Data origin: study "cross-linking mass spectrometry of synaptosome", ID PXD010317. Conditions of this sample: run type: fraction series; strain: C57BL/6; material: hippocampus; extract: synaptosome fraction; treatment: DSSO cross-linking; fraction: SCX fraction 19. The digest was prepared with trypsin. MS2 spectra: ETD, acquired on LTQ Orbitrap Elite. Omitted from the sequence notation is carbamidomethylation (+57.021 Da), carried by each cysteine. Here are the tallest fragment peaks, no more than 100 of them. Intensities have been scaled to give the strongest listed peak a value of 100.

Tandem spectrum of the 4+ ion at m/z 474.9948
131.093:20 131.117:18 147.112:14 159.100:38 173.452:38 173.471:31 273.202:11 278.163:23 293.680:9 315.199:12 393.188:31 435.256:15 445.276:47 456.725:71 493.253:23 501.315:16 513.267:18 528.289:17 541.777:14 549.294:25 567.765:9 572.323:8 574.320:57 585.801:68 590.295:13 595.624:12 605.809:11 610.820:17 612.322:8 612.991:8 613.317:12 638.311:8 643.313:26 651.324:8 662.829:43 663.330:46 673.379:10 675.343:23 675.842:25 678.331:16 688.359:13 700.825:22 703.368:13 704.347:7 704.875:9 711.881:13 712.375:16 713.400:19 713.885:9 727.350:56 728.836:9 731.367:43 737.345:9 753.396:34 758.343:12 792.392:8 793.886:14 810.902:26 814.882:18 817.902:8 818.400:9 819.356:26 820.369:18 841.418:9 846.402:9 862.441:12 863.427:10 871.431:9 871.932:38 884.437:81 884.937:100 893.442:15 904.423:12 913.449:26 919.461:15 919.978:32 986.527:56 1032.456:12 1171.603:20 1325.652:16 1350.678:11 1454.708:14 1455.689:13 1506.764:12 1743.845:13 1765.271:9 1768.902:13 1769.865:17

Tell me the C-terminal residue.
Lysine, K.

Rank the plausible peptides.
LSVQENQGLHPERDFK - near certain, 99%

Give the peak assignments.
* 147.11 = y1
* 131.09 = z1
* 278.16 = z2
* 393.19 = z3
* 549.29 = z4
* 678.33 = z5
* 456.73 = z7 2+
* 513.27 = z8 2+
* 541.78 = z9 2+
* 605.81 = z10 2+
* 662.83 = z11 2+
* 727.35 = z12 2+
* 131.12 = c1
* 445.28 = c4
* 574.32 = c5
* 688.36 = c6
* 986.53 = c9
* 610.82 = c11 2+
* 675.34 = c12 2+
* 753.40 = c13 2+
* 810.90 = c14 2+
* 884.44 = c15 2+
* 913.45 = z7+H
* 1325.65 = z11+H
* 1454.71 = z12+H
* 663.33 = z11 2+ M+1
* 675.84 = c12 2+ M+1
* 884.94 = c15 2+ M+1

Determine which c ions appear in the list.
c1, c4, c5, c6, c9, c11, c12, c13, c14 and c15.

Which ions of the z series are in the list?
z1, z2, z3, z4, z5, z7, z8, z9, z10, z11 and z12.

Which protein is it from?
Integrator complex assembly factor WDR73 (Wdr73, Q9CWR1), residues 60 to 75.

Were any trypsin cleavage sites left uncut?
Yes; the enzyme missed 1, after R13.